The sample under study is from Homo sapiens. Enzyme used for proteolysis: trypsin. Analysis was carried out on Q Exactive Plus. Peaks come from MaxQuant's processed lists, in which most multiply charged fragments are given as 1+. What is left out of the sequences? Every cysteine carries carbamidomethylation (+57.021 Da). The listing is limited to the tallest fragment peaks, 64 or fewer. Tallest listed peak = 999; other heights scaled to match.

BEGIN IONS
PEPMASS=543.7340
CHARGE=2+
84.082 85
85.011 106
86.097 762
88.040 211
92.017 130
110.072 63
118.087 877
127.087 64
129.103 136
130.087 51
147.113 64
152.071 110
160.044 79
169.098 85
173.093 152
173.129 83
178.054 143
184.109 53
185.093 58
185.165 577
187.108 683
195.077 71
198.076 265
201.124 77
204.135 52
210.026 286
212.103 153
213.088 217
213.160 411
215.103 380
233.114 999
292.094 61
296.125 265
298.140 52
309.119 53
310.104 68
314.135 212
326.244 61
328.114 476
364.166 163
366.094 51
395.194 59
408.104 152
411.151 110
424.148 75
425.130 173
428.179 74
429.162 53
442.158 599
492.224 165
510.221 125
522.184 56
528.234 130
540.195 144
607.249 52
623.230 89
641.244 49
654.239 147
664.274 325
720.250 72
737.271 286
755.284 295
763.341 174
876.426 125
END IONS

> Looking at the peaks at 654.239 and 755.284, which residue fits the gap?
Subtraction gives 101.045, which matches the residue mass of threonine (T) (101.048).

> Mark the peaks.
* 118.087 = y1 +V
* 233.114 = y2 +D
* 212.103 = b2 +NP
* 442.158 = b4 +DD
* 654.239 = b6 +PD
* 755.284 = b7 +T
* 215.103 = y2-H2O
* 195.077 = b2-NH3
* 309.119 = b3-H2O
* 310.104 = b3-NH3
* 424.148 = b4-H2O
* 425.130 = b4-NH3
* 522.184 = b5-NH3
* 737.271 = b7-H2O
* 184.109 = a2
* 296.125 = int. PDT-H2O
* 314.135 = int. PDT
* 328.114 = int. PDD
* 429.162 = int. DPDT
* 528.234 = int. PDTVD
* 540.195 = int. PDDPD
* 641.244 = int. PDDPDT
* 88.040 = Imm-D

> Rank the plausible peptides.
NPDDPDTVDV
Confidence: firm

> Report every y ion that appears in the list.
y1 and y2.

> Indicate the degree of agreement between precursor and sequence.
The mass error is +2.0 ppm, as the calculated m/z is 543.7329.